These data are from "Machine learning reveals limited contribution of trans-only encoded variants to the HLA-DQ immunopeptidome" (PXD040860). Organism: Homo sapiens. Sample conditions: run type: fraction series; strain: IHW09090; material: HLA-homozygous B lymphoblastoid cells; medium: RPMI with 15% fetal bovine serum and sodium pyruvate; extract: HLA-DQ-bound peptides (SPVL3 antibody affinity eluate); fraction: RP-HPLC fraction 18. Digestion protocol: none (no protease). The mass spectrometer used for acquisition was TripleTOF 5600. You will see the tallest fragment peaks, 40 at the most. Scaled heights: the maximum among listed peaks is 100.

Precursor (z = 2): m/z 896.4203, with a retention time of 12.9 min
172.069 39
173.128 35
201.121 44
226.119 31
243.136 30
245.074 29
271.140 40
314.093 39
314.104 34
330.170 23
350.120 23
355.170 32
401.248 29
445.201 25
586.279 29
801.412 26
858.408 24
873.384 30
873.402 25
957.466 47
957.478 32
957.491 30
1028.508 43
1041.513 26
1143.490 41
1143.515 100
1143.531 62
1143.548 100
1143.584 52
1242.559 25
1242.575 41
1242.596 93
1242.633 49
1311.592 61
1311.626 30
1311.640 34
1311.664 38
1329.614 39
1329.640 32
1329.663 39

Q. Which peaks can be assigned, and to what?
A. b2 172.07, b3 271.14, y3 350.12, y4-H2O 445.20, b9 858.41, b10 957.47, b11 1028.51, b12 1143.53, b13 1242.60, b14-H2O 1311.63, b14 1329.64

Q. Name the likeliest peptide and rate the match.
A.
1) GNVTADKDGVADVSIEDS [0.99]